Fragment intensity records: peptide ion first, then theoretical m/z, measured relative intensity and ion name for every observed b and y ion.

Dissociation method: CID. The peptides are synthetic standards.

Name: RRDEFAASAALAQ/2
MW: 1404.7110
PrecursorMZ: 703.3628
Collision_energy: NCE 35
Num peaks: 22
218.1135 2 y2
313.2095 3 b2
331.1976 3 y3
388.1959 1 b6++
423.7145 1 b7++
428.2365 8 b3
467.2305 4 b8++
502.7491 11 b9++
538.2676 48 b10++
557.2791 5 b4
560.3038 2 y6
594.8096 43 b11++
625.3122 7 y12++
630.3282 100 b12++
631.3409 30 y7
775.3846 2 b6
846.4217 3 b7
978.4891 2 y10
1004.4908 1 b9
1075.5280 3 b10
1188.6119 1 b11
1259.6492 5 b12

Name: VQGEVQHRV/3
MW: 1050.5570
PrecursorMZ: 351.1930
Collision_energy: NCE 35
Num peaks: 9
228.1343 18 b2
274.1874 11 y2
319.6903 4 y5++
411.2463 4 y3
412.7223 100 y7++
467.7463 32 b8++
476.7516 29 y8++
513.2667 1 b5
539.3049 1 y4

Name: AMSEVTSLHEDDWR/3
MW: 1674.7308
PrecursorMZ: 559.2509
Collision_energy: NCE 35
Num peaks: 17
175.1190 5 y1
203.0849 9 b2
290.1169 1 b3
361.1983 20 y2
419.1595 1 b4
429.1805 1 y6++
485.7225 40 y7++
518.2279 3 b5
529.2385 12 y8++
543.2502 1 b10++
579.7623 12 y9++
619.2756 1 b6
629.2966 18 y10++
658.2772 7 b12++
693.8179 9 y11++
737.3339 100 y12++
802.8541 2 y13++